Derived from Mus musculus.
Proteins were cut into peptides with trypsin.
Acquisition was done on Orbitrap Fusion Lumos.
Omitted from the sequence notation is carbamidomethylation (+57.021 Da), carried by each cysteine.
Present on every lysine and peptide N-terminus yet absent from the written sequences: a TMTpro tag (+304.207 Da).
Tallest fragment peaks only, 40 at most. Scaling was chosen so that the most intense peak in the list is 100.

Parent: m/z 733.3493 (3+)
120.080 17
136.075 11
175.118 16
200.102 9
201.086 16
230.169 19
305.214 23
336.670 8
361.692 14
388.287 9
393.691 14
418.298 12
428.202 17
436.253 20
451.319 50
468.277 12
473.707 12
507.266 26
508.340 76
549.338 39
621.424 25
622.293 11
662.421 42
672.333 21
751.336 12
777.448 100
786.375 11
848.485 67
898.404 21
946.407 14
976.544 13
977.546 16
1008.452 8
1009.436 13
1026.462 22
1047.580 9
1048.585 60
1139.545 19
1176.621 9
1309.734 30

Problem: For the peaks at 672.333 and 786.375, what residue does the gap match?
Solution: The gap equals 114.042 and corresponds to asparagine (N), which has a residue mass of 114.043.

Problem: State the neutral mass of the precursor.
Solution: A neutral mass of 2197.026 Da follows from (m/z − 1.00728) × 3.

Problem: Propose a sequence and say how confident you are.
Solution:
#1 YGM[Oxidation]NCLIQFEDFANR - confident, 99%

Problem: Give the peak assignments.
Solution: imm. F (120.080) | imm. Y (136.075) | y1 (175.118) | tag ion (305.214) | b1 (468.277) | y4 (507.266) | y5 (622.293) | b3 (672.333) | y6 (751.336) | b4 (786.375) | y7 (898.404) | b5 (946.407) | y8-H2O (1008.452) | y8-NH3 (1009.436) | y8 (1026.462) | y9 (1139.545)
Probably co-isolated: MLIDAQAEAAEQLGK (3+, m/z 732.74): y1 (451.319) | y2 (508.340) | b2 (549.338) | y3 (621.424) | b3 (662.421) | b4 (777.448) | b5 (848.485) | b6 (976.544) | b7 (1047.580) | b8 (1176.621)